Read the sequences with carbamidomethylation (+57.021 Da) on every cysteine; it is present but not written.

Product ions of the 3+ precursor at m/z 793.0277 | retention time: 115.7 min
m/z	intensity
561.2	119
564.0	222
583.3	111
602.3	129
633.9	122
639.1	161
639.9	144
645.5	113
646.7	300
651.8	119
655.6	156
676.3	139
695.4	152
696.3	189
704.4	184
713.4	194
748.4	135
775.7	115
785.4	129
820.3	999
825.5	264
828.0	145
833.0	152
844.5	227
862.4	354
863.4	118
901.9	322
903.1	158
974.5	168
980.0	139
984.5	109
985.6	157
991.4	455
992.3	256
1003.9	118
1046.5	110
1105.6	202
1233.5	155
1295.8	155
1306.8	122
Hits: {"ELDEIIMQTAEIENEDEAER": "90%"}
Modified residues: none | Chemical formula: C97H157N25O42S | From protein: Progesterone-induced-blocking factor 1 (PIBF1, Q8WXW3) | Protein positions: 536-555 | Measured neutral mass: 2376.061 Da | Stretches of unproven order: E1-I6, Q8-A10, E11-I12, E15-R20
Ion assignments:
  564.0 b10-H2O^2
  695.4 b6-H2O
  713.4 b6
  748.4 y6
  833.0 y14^2
  844.5 b7
  862.4 y7
  863.4 y7 isotope
  991.4 y8
  992.3 y8 isotope
  1233.5 y10

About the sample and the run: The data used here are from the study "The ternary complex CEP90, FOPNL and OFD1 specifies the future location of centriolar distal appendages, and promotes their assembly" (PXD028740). Sample: Homo sapiens. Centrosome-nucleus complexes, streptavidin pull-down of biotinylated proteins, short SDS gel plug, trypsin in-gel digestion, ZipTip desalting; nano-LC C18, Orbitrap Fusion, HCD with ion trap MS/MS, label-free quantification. Sample conditions: strain: HEK293 Flp-In T-REx; material: centrosome-nucleus complexes; extract: streptavidin pull-down (BioID). Proteolysis was carried out with trypsin. The mass spectrometer used was Orbitrap Fusion, with CID as the fragmentation method. Fragment m/z values are accurate only to about 0.5.